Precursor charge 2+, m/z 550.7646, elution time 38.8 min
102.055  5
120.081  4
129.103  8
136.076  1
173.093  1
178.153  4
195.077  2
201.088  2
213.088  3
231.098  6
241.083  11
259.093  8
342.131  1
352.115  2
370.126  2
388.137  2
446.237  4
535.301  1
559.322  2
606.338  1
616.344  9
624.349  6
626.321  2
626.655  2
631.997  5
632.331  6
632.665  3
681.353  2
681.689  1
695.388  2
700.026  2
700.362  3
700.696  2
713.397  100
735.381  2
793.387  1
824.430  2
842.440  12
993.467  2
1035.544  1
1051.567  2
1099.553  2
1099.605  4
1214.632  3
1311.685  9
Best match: EEEPGLRAEA
Est. probability: 99%
PTMs: none | Formula: C45H73N13O19 | Calculated monoisotopic mass: 1099.5146 Da | Bond coverage: 5 of 9 | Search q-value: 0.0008 | Source protein: Periplakin (PPL, O60437) | Protein positions: 1359-1368 | Neutral mass: 1099.515 Da | Order taken from the database: R7-A10
Ion assignments:
102.055: a1
201.088: y2-H2O
231.098: a2
241.083: b2-H2O
259.093: b2
370.126: b3-H2O
388.137: b3
446.237: y4
559.322: y5
616.344: y6
624.349: int(PGLRAE)
695.388: y7-H2O
713.397: y7
793.387: b7-H2O
824.430: y8-H2O
842.440: y8
993.467: b9-H2O

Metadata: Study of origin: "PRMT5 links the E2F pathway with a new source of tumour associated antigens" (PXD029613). Organism(s): Homo sapiens. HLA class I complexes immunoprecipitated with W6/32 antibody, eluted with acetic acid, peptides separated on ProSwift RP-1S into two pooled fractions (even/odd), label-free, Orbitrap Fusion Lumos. Recorded for this sample: strain: HCT116; material: colon cancer cells. The spectra come from peptides that were not subjected to protease digestion. Instrument used: Orbitrap Fusion Lumos.